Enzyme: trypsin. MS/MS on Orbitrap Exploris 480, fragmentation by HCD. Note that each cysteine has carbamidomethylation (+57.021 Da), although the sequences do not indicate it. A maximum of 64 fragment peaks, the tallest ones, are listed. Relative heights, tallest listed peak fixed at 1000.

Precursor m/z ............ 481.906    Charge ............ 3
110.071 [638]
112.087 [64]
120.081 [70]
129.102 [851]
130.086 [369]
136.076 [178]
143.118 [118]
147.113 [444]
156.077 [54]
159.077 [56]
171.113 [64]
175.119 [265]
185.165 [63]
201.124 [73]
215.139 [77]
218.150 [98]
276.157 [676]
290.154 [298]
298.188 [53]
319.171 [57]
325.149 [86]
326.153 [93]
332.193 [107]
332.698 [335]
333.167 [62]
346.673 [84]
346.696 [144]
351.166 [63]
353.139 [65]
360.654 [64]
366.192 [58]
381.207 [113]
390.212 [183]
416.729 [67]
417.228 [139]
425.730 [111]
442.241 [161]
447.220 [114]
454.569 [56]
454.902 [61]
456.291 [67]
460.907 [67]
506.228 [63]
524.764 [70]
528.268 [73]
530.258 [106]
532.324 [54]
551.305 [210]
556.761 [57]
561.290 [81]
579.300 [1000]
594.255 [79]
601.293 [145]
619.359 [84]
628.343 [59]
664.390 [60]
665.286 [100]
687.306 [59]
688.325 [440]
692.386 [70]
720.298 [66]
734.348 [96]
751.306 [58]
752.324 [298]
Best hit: GIRDHLSAM[Oxidation]DNAK
Confidence: very high, 99%
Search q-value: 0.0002; Precursor neutral mass: 1442.696 Da
Identified fragments: 110.07 (imm(H)), 112.09 (imm(R-NH3)), 129.10 (y1-H2O), 130.09 (y1-NH3), 143.12 (a2), 147.11 (y1), 159.08 (int. SA), 171.11 (b2), 201.12 (y2-NH3), 218.15 (y2), 290.15 (b5++), 332.19 (y3), 346.70 (b6++), 381.21 (b7-H2O++), 390.21 (b7++), 416.73 (b8-H2O++), 425.73 (b8++), 442.24 (b4), 447.22 (y4), 530.26 (y5-CH4SO), 551.31 (a5), 556.76 (b10++), 561.29 (b5-H2O), 579.30 (b5), 594.26 (y5), 601.29 (y6-CH4SO), 664.39 (a6), 665.29 (y6), 688.33 (y7-CH4SO), 692.39 (b6), 752.32 (y7)